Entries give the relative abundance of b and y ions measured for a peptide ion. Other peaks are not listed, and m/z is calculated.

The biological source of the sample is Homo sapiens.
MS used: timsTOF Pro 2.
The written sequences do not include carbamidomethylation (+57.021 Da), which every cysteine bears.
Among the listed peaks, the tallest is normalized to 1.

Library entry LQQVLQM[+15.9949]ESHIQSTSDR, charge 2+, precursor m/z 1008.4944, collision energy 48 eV
370.208 (rel. 0.90) b(3)
377.178 (rel. 0.82) y(3)
469.277 (rel. 0.68) b(4)
478.226 (rel. 0.66) y(4)
565.258 (rel. 0.60) y(5)
582.361 (rel. 0.64) b(5)
693.316 (rel. 1.00) y(6)
710.420 (rel. 0.36) b(6)
806.400 (rel. 0.82) y(7)
857.455 (rel. 0.37) b(7)
943.459 (rel. 0.43) y(8)
986.498 (rel. 0.66) b(8)
1030.491 (rel. 0.56) y(9)
1159.534 (rel. 0.45) y(10)
1210.589 (rel. 0.61) b(10)
1306.569 (rel. 0.44) y(11)

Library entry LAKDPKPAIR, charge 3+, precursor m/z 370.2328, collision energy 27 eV
428.250 (rel. 0.62) b(4)
456.293 (rel. 1.00) y(4)
462.785 (rel. 0.66) y(8)^2
498.303 (rel. 0.07) y(9)^2
584.388 (rel. 0.52) y(5)
681.441 (rel. 0.41) y(6)
796.468 (rel. 0.33) y(7)
924.562 (rel. 0.29) y(8)

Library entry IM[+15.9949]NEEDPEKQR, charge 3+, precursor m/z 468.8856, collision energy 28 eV
303.178 (rel. 0.86) y(2)
329.188 (rel. 0.79) y(5)^2
431.272 (rel. 0.78) y(3)
504.212 (rel. 0.62) b(4)
515.744 (rel. 0.78) y(8)^2
560.315 (rel. 0.58) y(4)
572.765 (rel. 0.55) y(9)^2
646.283 (rel. 1.00) y(10)^2
657.368 (rel. 0.74) y(5)
772.395 (rel. 0.56) y(6)
901.437 (rel. 0.40) y(7)
1030.480 (rel. 0.43) y(8)
1144.523 (rel. 0.44) y(9)

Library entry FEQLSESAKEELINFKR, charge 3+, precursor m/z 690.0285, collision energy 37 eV
277.118 (rel. 1.00) b(2)
303.214 (rel. 0.41) y(2)
405.177 (rel. 0.37) b(3)
450.282 (rel. 0.24) y(3)
518.261 (rel. 0.39) b(4)
524.793 (rel. 0.60) y(8)^2
564.325 (rel. 0.57) y(4)
588.840 (rel. 0.56) y(9)^2
624.359 (rel. 0.64) y(10)^2
667.875 (rel. 0.39) y(11)^2
677.409 (rel. 0.58) y(5)
732.396 (rel. 0.43) y(12)^2
734.336 (rel. 0.46) b(6)
775.912 (rel. 0.98) y(13)^2
790.493 (rel. 0.66) y(6)
832.454 (rel. 0.50) y(14)^2
892.405 (rel. 0.12) b(8)
896.484 (rel. 0.61) y(15)^2
919.536 (rel. 0.46) y(7)
961.005 (rel. 0.53) y(16)^2
1048.579 (rel. 0.65) y(8)
1176.674 (rel. 0.50) y(9)
1247.711 (rel. 0.33) y(10)
1278.585 (rel. 0.34) b(11)
1334.743 (rel. 0.48) y(11)
1463.785 (rel. 0.21) y(12)

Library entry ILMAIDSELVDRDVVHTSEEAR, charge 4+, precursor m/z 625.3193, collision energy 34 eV
358.216 (rel. 0.39) b(3)
429.253 (rel. 0.45) b(4)
571.775 (rel. 0.85) y(10)^2
591.273 (rel. 0.44) y(5)
649.826 (rel. 0.70) y(11)^2
657.364 (rel. 0.52) b(6)
692.321 (rel. 0.70) y(6)
707.339 (rel. 0.59) y(12)^2
756.874 (rel. 0.40) y(13)^2
813.416 (rel. 0.78) y(14)^2
829.380 (rel. 0.53) y(7)
873.439 (rel. 0.69) b(8)
921.453 (rel. 0.62) y(16)^2
978.966 (rel. 0.67) y(17)^2
1035.509 (rel. 1.00) y(18)^2
1071.027 (rel. 0.75) y(19)^2
1136.547 (rel. 0.18) y(20)^2
1200.618 (rel. 0.07) b(11)

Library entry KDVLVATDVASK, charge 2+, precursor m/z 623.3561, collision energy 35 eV
244.129 (rel. 0.60) b(2)
305.182 (rel. 0.75) y(3)
343.198 (rel. 0.86) b(3)
404.250 (rel. 0.40) y(4)
456.282 (rel. 0.43) b(4)
519.277 (rel. 0.78) y(5)
555.350 (rel. 1.00) b(5)
620.325 (rel. 0.52) y(6)
626.387 (rel. 0.69) b(6)
691.362 (rel. 0.65) y(7)
790.430 (rel. 0.81) y(8)
842.462 (rel. 0.74) b(8)
903.515 (rel. 0.36) y(9)
941.530 (rel. 0.64) b(9)
1002.583 (rel. 0.20) y(10)
1012.567 (rel. 0.43) b(10)
1099.599 (rel. 0.56) b(11)
1117.610 (rel. 0.68) y(11)

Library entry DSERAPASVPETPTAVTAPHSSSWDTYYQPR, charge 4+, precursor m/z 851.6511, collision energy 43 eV
559.247 (rel. 0.82) b(5)
563.294 (rel. 0.69) y(4)
719.844 (rel. 0.50) b(14)^2
727.337 (rel. 0.54) b(7)
755.363 (rel. 0.83) b(15)^2
804.897 (rel. 1.00) b(16)^2
812.363 (rel. 0.99) y(13)^2
814.369 (rel. 0.39) b(8)
827.405 (rel. 0.46) y(6)
847.882 (rel. 0.71) y(14)^2
913.437 (rel. 0.48) b(9)
983.458 (rel. 0.48) y(17)^2
1051.511 (rel. 0.43) b(21)^2
1082.508 (rel. 0.68) y(19)^2
1133.032 (rel. 0.08) y(20)^2
1139.533 (rel. 0.46) b(11)
1197.553 (rel. 0.45) y(21)^2
1215.543 (rel. 0.18) y(9)
1240.580 (rel. 0.21) b(12)
1246.080 (rel. 0.09) y(22)^2
1389.607 (rel. 0.52) y(11)
1623.719 (rel. 0.10) y(13)

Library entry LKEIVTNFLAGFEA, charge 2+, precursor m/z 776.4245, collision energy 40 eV
219.098 (rel. 0.44) y(2)
242.186 (rel. 0.20) b(2)
366.166 (rel. 0.35) y(3)
371.229 (rel. 0.57) b(3)
423.187 (rel. 0.26) y(4)
484.313 (rel. 0.60) b(4)
494.225 (rel. 0.50) y(5)
583.381 (rel. 0.95) b(5)
607.309 (rel. 0.22) y(6)
684.429 (rel. 0.53) b(6)
754.377 (rel. 0.28) y(7)
798.472 (rel. 0.44) b(7)
868.420 (rel. 0.26) y(8)
945.540 (rel. 0.77) b(8)
969.468 (rel. 0.21) y(9)
1058.625 (rel. 0.69) b(9)
1068.536 (rel. 0.20) y(10)
1129.662 (rel. 0.76) b(10)
1181.620 (rel. 0.07) y(11)
1186.683 (rel. 1.00) b(11)
1310.663 (rel. 0.11) y(12)
1333.751 (rel. 0.50) b(12)
1438.758 (rel. 0.03) y(13)
1462.794 (rel. 0.14) b(13)